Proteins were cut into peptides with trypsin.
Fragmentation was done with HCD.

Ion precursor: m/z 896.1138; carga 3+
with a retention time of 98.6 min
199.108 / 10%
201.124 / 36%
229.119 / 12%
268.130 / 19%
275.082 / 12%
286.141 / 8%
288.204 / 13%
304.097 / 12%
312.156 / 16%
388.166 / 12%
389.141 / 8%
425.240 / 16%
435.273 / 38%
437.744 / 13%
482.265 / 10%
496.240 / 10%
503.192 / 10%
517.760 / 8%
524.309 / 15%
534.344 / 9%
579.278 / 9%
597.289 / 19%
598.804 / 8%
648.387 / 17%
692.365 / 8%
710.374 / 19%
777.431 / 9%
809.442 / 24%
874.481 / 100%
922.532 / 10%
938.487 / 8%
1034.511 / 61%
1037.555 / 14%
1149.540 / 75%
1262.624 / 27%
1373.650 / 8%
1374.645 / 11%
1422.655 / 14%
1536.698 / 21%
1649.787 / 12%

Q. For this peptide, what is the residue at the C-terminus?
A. R, arginine.

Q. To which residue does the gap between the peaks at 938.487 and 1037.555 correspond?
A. Gap 99.068: valine (V), residue mass 99.068.

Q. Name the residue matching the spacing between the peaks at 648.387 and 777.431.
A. The residue matching the gap of 129.044 is glutamate (E), residue mass 129.043.

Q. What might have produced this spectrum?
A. DLPTSPVDLVINC(cam)LDC(cam)PENVFLR - near certain

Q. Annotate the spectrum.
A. 288.20 is y2 | 435.27 is y3 | 534.34 is y4 | 648.39 is y5 | 777.43 is y6 | 874.48 is y7 | 437.74 is y7^2 | 1034.51 is y8 | 517.76 is y8^2 | 1149.54 is y9 | 1262.62 is y10 | 1422.66 is y11 | 1536.70 is y12 | 1649.79 is y13 | 229.12 is b2 | 710.37 is b7 | 938.49 is b9 | 1037.56 is b10 | 496.24 is b5-H2O | 692.37 is b7-H2O | 201.12 is a2 | 199.11 is internal PT | 268.13 is internal PTS-H2O | 275.08 is internal NC(cam) | 286.14 is internal PTS | 312.16 is internal PVD | 388.17 is internal INC(cam) | 425.24 is internal PVDL | 482.27 is internal PTSPV | 503.19 is internal NC(cam)LD | 524.31 is internal PVDLV | 597.29 is internal PTSPVD

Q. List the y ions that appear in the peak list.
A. y2, y3, y4, y5, y6, y7, y8, y9, y10, y11, y12 and y13.

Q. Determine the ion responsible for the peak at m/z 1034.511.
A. The ion y8 gives the peak at m/z 1034.511; it corresponds to the last 8 residues (CPENVFLR), charge 1+.